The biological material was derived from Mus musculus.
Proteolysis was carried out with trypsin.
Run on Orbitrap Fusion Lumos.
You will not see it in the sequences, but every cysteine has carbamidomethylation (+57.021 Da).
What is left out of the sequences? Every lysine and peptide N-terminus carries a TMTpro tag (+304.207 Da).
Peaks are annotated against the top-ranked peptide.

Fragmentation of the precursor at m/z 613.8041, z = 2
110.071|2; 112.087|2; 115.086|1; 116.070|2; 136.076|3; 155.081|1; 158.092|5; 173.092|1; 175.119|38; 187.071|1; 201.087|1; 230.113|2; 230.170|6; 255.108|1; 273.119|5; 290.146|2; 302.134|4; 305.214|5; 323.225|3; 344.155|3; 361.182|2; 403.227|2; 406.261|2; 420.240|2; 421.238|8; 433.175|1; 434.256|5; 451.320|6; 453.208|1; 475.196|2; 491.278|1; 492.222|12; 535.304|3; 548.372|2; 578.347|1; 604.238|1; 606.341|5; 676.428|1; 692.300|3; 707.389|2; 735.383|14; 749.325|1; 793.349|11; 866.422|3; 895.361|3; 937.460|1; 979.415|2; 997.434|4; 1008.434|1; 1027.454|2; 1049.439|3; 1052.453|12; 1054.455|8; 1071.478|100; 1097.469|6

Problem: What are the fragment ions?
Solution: 112.09 -> imm. R-NH3; 158.09 -> y1-NH3; 175.12 -> y1; 273.12 -> y2-NH3; 290.15 -> y2; 302.13 -> y5-H2O(2+); 305.21 -> cleaved tag; 344.16 -> y3-NH3; 361.18 -> y3; 406.26 -> a1; 433.18 -> int. TAEM; 434.26 -> b1; 475.20 -> y4-NH3; 492.22 -> y4; 535.30 -> b2; 578.35 -> a3; 604.24 -> y5-NH3; 606.34 -> b3; 692.30 -> y6; 707.39 -> a4; 735.38 -> b4; 793.35 -> y7; 866.42 -> b5; 937.46 -> b6

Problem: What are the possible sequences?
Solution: ETAEMADR (99%)

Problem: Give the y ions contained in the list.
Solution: y1, y2, y3, y4, y6 and y7.